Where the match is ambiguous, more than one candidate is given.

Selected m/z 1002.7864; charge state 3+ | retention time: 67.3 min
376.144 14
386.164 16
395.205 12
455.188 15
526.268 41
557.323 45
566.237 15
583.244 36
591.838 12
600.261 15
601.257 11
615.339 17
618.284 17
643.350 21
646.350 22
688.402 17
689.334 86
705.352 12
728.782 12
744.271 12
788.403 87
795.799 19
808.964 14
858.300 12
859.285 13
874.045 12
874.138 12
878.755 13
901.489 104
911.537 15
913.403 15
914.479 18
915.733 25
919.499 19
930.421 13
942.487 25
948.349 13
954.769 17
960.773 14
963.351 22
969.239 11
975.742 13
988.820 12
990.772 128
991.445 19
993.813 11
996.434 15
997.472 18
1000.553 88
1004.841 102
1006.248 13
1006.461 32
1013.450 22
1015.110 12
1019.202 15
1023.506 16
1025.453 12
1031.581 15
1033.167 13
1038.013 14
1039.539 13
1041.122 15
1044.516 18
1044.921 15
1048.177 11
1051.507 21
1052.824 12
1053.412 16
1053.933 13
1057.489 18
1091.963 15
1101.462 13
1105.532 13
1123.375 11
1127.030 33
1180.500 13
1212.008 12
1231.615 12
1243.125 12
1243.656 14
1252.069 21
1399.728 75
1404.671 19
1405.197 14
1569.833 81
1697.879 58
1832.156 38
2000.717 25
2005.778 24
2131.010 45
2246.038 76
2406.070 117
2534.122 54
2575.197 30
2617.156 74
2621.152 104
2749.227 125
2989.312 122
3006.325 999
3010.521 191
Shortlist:
1. EQQSQC(cam)DSC(cam)GEQGLNGDLVIVYDVHR (99%)
Molecular formula: C122H192N38O47S2 | Precursor error: +4.3 ppm | Share of listed intensity explained: 58% | Backbone bonds with an ion: 18 of 25
Assignments: {"3006.325": "prec", "2749.227": "y24", "2406.070": "y21", "901.489": "y7", "2621.152": "y23", "1000.553": "y8", "788.403": "y6", "689.334": "y5", "1569.833": "y14", "2246.038": "y20", "1399.728": "y12", "1697.879": "y15", "2534.122": "y22", "557.323": "y9++", "2131.010": "y19", "526.268": "y4", "583.244": "b5-H2O", "942.487": "y17++", "963.351": "b8", "643.350": "y11++", "1057.489": "y19-NH3++", "386.164": "b3", "455.188": "b4-H2O", "859.285": "b7-NH3", "858.300": "b7-H2O", "744.271": "b6-NH3", "601.257": "b5", "1123.375": "b9"}

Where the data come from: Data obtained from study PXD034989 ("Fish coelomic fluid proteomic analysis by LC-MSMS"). Proteins were cut into peptides with trypsin. Note that the instrument was timsTOF Pro.